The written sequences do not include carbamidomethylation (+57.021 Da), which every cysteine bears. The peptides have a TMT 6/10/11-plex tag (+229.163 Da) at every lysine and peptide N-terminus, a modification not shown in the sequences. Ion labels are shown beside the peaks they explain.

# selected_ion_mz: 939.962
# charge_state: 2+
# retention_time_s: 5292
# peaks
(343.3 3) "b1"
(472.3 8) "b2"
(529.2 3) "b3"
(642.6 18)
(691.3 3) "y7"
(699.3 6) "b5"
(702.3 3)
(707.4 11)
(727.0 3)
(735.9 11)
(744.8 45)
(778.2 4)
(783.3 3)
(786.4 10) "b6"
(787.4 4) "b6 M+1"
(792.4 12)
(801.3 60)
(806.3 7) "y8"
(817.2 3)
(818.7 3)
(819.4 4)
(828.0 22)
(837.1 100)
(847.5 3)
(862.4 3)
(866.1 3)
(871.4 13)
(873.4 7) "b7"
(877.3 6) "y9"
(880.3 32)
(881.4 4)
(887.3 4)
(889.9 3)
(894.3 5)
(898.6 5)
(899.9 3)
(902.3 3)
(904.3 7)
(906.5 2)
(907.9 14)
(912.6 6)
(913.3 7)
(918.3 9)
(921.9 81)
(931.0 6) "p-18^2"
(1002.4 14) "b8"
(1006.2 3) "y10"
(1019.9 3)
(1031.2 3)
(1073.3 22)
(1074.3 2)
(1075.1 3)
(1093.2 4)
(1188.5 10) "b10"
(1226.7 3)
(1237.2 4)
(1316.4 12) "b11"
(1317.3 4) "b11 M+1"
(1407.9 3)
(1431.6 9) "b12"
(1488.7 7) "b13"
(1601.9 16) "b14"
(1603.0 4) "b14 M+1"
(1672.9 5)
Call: LEGLGSSEADQDGLAST [0.99]
Formula: C74[13C]4H128N19[15N]O33
Monoisotopic mass: 1877.9057 Da
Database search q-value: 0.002
From protein: Cytoskeleton-associated protein 4 (CKAP4, Q07065)
Species: Homo sapiens
Neutral mass: 1877.909 Da
Specificity: one end was not made by the enzyme
Order not shown by the fragments: L4-G5, A15-T17

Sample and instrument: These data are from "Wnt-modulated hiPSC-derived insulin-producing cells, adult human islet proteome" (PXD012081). Sample species: Homo sapiens. The sample: run type: fraction series; material: hiPSC-derived pancreatic endocrine cells and adult pancreatic islets (mixed in TMT pool); extract: basic pH reversed-phase peptide fraction. Protein cleavage by trypsin. Fragmentation by CID; spectra measured on Orbitrap Fusion. The fragment scans are low resolution (about ±0.5 m/z).